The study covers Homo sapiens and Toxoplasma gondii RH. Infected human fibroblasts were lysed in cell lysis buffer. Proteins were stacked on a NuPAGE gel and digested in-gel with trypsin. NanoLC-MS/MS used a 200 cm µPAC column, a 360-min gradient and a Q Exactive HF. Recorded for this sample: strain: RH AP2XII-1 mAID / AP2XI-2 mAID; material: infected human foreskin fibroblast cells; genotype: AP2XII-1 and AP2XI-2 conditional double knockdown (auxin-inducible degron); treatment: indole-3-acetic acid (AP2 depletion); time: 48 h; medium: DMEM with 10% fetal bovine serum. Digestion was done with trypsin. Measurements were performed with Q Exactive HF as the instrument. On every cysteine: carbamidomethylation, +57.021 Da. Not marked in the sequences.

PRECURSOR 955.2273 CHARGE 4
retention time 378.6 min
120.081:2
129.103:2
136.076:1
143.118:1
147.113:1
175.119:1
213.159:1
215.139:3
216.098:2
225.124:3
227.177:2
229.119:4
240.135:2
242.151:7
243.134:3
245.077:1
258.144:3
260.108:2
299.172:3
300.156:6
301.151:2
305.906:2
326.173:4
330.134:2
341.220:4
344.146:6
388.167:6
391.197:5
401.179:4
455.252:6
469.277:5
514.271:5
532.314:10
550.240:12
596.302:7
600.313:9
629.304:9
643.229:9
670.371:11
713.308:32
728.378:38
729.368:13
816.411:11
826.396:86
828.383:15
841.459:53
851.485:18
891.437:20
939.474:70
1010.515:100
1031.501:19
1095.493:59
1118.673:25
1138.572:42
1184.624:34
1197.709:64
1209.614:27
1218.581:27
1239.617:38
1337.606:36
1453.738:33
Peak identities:
147.113 → y1
532.314 → y4
891.437 → y7
1095.493 → y9
1337.606 → y11
1218.581 → y21^2+
242.151 → b2
341.220 → b3
469.277 → b4
629.304 → b5
728.378 → b6
841.459 → b7
129.103 → y1-H2O
258.144 → y2-NH3
1031.501 → y9-CH4SO
225.124 → b2-NH3
299.172 → internal-NAL
300.156 → internal-EIG
344.146 → internal-LDD
388.167 → internal-VQC
401.179 → internal-NTNA
Putative peptide: LQVQCVILDDVVNTNALVDEIEEIGM(ox)TEEEKQK
Confidence in the match: probable, 90%
Modified residues: oxidation on M26
Monoisotopic mass: 3816.8649 Da
Mass error: +4.0 ppm
Backbone bonds with an ion: 12 of 32
From protein: EF-1 guanine nucleotide exchange domain-containing protein (BN1205_070700, B9PQK6)
Protein's organism: Toxoplasma gondii
Neutral mass: 3816.880 Da